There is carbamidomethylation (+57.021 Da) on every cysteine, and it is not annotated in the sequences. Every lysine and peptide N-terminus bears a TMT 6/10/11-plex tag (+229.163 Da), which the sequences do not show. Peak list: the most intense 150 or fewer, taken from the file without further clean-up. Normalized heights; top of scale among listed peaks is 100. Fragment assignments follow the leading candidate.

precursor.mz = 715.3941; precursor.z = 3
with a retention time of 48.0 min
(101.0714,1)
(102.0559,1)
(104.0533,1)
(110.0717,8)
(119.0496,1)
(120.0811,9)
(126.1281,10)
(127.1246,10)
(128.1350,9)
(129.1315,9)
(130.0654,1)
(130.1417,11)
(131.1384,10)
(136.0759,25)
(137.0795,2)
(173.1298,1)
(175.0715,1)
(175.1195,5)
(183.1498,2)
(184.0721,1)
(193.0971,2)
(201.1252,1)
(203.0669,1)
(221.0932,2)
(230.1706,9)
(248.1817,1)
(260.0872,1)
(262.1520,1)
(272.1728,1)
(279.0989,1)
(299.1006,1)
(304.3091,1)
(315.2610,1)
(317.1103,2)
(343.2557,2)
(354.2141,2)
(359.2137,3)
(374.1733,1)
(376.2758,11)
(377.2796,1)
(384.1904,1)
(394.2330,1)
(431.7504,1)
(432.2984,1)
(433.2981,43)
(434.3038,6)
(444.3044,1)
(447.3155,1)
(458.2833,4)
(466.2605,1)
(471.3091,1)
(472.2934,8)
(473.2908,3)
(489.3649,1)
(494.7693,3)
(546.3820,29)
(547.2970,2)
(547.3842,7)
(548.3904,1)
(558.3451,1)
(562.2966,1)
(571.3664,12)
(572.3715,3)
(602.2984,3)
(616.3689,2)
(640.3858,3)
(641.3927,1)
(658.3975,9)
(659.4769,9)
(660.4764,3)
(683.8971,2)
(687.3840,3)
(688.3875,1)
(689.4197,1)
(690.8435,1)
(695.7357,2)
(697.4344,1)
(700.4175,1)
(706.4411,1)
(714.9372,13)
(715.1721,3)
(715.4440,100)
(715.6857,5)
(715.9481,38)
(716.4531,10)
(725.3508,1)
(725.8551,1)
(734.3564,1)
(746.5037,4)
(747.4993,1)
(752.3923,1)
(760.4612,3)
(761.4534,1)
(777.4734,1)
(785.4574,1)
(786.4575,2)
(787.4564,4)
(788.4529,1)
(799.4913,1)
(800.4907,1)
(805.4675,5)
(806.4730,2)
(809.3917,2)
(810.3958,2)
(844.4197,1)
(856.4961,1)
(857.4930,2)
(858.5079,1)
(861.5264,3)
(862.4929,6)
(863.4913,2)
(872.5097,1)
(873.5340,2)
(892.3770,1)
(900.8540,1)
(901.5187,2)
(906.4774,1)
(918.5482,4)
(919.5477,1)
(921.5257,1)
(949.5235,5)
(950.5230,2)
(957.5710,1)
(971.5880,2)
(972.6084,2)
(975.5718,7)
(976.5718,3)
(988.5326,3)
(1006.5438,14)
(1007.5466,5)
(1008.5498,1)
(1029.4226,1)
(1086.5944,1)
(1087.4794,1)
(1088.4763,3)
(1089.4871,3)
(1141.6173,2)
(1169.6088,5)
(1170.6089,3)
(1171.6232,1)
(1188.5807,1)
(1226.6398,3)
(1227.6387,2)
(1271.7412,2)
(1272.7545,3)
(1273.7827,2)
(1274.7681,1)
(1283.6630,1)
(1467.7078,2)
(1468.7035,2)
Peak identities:
| m/z | ion |
|---|---|
| 102.0559 | imm E |
| 120.0811 | imm F |
| 126.1281 | tag reporter |
| 127.1246 | tag reporter |
| 128.1350 | tag reporter |
| 129.1315 | tag reporter |
| 130.1417 | tag reporter |
| 131.1384 | tag reporter |
| 136.0759 | imm Y |
| 137.0795 | imm Y iso1 |
| 173.1298 | internal SL-CO |
| 175.0715 | internal N(+0.98)S-CO |
| 193.0971 | internal GY-CO |
| 201.1252 | internal SL |
| 203.0669 | internal N(+0.98)S |
| 221.0932 | internal GY |
| 230.1706 | whole tag |
| 260.0872 | internal GN(+0.98)S |
| 317.1103 | internal GGN(+0.98)S |
| 359.2137 | b1 |
| 376.2758 | y1 |
| 377.2796 | y1 iso1 |
| 433.2981 | y2 |
| 434.3038 | y2 iso1 |
| 444.3044 | a2 |
| 472.2934 | b2 |
| 546.3820 | y3 |
| 547.3842 | y3 iso1 |
| 548.3904 | y3 iso2 |
| 571.3664 | b3 |
| 572.3715 | b3 iso1 |
| 640.3858 | b4-H2O |
| 641.3927 | b4-H2O iso1 |
| 658.3975 | b4 |
| 746.5037 | y5 |
| 777.4734 | a5 |
| 787.4564 | b5-H2O |
| 788.4529 | b5-H2O iso1 |
| 805.4675 | b5 |
| 806.4730 | b5 iso1 |
| 861.5264 | y6 |
| 862.4929 | b6 |
| 863.4913 | b6 iso1 |
| 901.5187 | y7-NH3 |
| 918.5482 | y7 |
| 919.5477 | y7 iso1 |
| 921.5257 | a7 |
| 949.5235 | b7 |
| 950.5230 | b7 iso1 |
| 957.5710 | y8-H2O |
| 975.5718 | y8 |
| 976.5718 | y8 iso1 |
| 988.5326 | b8-H2O |
| 1006.5438 | b8 |
| 1007.5466 | b8 iso1 |
| 1008.5498 | b8 iso2 |
| 1141.6173 | a9 |
| 1169.6088 | b9 |
| 1170.6089 | b9 iso1 |
| 1226.6398 | b10 |
| 1227.6387 | b10 iso1 |
| 1283.6630 | b11 |
| 1467.7078 | b13-H2O |
| 1468.7035 | b13-H2O iso1 |
Putative IDs:
1. EIVSFGSGYGGN(+0.98)SLLGK (confidence 99%)
Modifications: deamidation on N12 | Calculated monoisotopic mass: 2143.1567 Da | Intensity explained: 53% | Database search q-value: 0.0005 | Neutral mass: 2143.160 Da | Residues the ladder does not order: S13-L14

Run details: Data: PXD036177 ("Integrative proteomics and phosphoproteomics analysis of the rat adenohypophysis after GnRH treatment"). Material from Rattus norvegicus was analysed. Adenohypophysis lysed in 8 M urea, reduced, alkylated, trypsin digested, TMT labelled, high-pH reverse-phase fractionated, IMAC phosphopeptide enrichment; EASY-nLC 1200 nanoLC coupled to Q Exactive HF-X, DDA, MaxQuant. Sample details: material: adenohypophysis; multiplexed conditions: negative control and GnRH (gonadorelin) treated. Digestion enzyme: trypsin. The fragments were produced by HCD.